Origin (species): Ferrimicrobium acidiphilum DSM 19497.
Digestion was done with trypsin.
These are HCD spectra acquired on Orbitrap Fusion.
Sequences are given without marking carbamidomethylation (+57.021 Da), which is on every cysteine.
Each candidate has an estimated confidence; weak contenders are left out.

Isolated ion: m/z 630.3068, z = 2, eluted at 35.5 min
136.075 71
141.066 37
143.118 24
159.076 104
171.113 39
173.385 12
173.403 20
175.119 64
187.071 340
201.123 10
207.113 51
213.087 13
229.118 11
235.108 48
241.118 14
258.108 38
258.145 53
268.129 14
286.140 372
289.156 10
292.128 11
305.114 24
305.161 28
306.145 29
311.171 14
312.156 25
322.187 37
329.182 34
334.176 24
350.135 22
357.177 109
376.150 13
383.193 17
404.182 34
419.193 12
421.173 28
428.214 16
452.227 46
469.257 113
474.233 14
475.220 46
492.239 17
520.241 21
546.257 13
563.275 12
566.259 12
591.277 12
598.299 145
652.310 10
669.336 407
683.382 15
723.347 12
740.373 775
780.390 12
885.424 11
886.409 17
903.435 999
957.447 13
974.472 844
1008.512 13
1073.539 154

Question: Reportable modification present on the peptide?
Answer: No modifications to list.

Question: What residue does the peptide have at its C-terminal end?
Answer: It is arginine (R).

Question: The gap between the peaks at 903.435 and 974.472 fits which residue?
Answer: The gap amounts to 71.037; the matching residue is alanine (A) at residue mass 71.037.

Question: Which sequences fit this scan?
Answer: GEVAYAAEFFR [99%]

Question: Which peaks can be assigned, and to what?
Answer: 175.12 y1; 322.19 y2; 469.26 y3; 598.30 y4; 669.34 y5; 740.37 y6; 903.44 y7; 452.23 y7²⁺; 974.47 y8; 1073.54 y9; 187.07 b2; 286.14 b3; 357.18 b4; 520.24 b5; 591.28 b6; 305.16 y2-NH3; 652.31 y5-NH3; 723.35 y6-NH3; 885.42 y7-H2O; 886.41 y7-NH3; 957.45 y8-NH3; 268.13 b3-H2O; 159.08 a2; 258.15 a3; 329.18 a4; 143.12 int(VA-CO); 171.11 int(VA); 201.12 int(EV-CO); 207.11 int(AY-CO); 229.12 int(EV); 235.11 int(AY); 306.15 int(AYA); 334.18 int(VAY); 419.19 int(AAEF); 136.08 Y immonium